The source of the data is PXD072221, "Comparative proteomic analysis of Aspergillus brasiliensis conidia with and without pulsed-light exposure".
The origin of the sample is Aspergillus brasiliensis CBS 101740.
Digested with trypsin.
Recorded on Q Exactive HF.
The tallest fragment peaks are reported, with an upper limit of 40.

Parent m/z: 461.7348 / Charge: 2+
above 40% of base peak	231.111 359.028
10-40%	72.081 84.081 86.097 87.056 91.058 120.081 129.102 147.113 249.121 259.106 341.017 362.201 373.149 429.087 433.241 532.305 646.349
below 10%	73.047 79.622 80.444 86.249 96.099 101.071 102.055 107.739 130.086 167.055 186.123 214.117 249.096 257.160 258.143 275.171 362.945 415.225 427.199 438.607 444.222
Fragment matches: 72.081 = Imm-V | 84.081 = Imm-K-NH3 | 87.056 = Imm-N | 101.071 = Imm-Q | 102.055 = a1 | 120.081 = Imm-F | 129.102 = y1-H2O | 130.086 = y1-NH3 | 147.113 = y1 | 186.123 = int NV-CO | 214.117 = int NV | 249.121 = a2 | 257.160 = y2-H2O | 258.143 = y2-NH3 | 259.106 = b2-H2O | 275.171 = y2 | 362.201 = y3 | 373.149 = b3-H2O | 415.225 = y4-H2O | 433.241 = y4 | 532.305 = y5 | 646.349 = y6
First choice: EFNVASQK
Assignment confidence: confident, 99%
Formula: C40H63N11O14; Calculated monoisotopic mass: 921.4556 Da; Bonds covered: 6 of 7; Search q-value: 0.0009; Protein match: Mitochondrial thiamine pyrophosphate carrier 1 (ASPBRDRAFT_143710, A0A1L9UVA5); Taxon: Aspergillus brasiliensis; Stretches of unproven order: E1-F2